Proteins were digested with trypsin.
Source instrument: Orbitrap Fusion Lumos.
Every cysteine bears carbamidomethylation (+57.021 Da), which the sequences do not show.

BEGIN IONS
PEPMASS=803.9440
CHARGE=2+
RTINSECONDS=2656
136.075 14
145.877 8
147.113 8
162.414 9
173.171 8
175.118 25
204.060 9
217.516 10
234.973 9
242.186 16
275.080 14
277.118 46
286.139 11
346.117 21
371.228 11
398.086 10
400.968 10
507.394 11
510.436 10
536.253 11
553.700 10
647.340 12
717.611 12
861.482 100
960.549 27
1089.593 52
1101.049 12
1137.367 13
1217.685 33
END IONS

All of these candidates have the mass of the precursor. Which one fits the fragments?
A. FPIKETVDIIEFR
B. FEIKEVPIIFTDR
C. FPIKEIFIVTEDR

B
The b and y ions that match come to 1 for A, 7 for B and 1 for C.

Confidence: confident, 99%
Assignments: y7 (861.482); y9 (1089.593); b2 (277.118); y10 (1217.685); y8 (960.549); y1 (175.118); internal-IK (242.186); b5 (647.340); internal-EIK (371.228)